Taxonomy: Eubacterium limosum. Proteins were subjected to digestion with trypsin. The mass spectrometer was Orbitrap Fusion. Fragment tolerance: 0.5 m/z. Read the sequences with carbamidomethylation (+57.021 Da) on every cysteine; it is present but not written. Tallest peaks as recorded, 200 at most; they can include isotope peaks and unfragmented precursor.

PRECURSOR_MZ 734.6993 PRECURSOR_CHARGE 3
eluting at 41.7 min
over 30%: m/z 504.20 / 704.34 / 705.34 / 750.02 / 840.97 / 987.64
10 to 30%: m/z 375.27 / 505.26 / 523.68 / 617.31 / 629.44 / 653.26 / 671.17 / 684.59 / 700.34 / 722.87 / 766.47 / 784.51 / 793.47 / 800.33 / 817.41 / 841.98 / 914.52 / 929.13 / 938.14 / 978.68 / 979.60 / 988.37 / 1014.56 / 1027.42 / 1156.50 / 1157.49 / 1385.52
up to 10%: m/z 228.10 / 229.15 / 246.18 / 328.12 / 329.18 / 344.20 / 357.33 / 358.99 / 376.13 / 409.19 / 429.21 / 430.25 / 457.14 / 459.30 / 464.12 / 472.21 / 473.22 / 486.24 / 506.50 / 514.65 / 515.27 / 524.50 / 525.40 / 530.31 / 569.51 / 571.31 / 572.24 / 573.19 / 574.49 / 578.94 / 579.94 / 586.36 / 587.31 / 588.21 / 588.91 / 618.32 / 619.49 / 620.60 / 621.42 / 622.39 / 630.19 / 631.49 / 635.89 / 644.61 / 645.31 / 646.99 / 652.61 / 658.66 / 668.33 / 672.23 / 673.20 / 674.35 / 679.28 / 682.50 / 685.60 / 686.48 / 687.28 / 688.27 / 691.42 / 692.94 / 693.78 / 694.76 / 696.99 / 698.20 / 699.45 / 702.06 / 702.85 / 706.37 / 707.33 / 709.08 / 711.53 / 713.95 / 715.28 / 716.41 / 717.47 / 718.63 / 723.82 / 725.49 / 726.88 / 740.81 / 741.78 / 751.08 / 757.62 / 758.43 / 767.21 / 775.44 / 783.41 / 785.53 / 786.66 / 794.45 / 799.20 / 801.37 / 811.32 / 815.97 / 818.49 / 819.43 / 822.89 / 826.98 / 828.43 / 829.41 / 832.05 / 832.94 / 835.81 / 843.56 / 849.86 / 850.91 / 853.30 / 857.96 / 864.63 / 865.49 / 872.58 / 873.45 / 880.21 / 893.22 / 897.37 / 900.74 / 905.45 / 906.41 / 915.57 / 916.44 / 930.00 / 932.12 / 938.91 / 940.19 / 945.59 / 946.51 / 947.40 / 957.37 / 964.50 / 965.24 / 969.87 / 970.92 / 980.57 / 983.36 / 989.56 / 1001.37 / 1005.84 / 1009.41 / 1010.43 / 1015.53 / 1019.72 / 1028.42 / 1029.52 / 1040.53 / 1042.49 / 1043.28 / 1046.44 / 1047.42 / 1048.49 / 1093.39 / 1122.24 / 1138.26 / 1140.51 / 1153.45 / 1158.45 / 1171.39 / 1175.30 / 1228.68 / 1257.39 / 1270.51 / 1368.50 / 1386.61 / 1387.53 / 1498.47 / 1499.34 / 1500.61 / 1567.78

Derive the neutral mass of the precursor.
Take the m/z, subtract 1.00728, multiply what remains by 3, and you get 2201.076 Da.

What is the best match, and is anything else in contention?
DIVEDVENLETQISLEEAR
Est. probability: 99%

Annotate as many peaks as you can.
y2 +AR = 246.18, y3 +E = 375.27, y4 +E = 504.20, y5 +L = 617.31, y6 +S = 704.34, y7 +I = 817.41, y8 +Q = 945.59, y9 +T = 1046.44, y9²⁺ = 523.68, y12²⁺ +NLE = 702.06, y13²⁺ +E = 766.47, y15²⁺ +DV = 873.45, y16²⁺ +E = 938.14, y17²⁺ +V = 987.64, b3 +DIV = 328.12, b4 +E = 457.14, b5 +D = 572.24, b6 +V = 671.17, b7 +E = 800.33, b9 +NL = 1027.42, b10 +E = 1156.50, b11²⁺ +T = 629.44, b12 +Q = 1385.52, b13²⁺ +I = 750.02, b14²⁺ +S = 793.47, b15²⁺ +L = 849.86, b18²⁺ +EEA = 1014.56, y4-H2O = 486.24, y16-H2O²⁺ = 929.13, b6-H2O = 653.26, b9-H2O = 1009.41, b12-H2O²⁺ = 684.59, b14-H2O²⁺ = 784.51, b15-H2O²⁺ = 840.97, b16²⁺ or b8 = 914.52, y17-H2O²⁺ or b17²⁺ = 978.68, y3 13C = 376.13, y4 13C = 505.26, y5 13C = 618.32, b6 13C = 672.23, y6 13C = 705.34, b7 13C = 801.37, y7 13C = 818.49, b9 13C = 1028.42, y9 13C = 1047.42, b10 13C = 1157.49, b12 13C = 1386.61

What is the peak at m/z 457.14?
The peak at m/z 457.14 is assigned to b4, which represents the first 4 residues (DIVE), charge 1+.

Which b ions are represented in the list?
b3, b4, b5, b6, b7, b9, b10, b11, b12, b13, b14, b15 and b18.

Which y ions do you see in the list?
y2, y3, y4, y5, y6, y7, y8, y9, y12, y13, y15, y16 and y17.

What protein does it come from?
Transcription termination/antitermination protein NusA (nusA, A0AAC9QXR9), residues 63 to 81.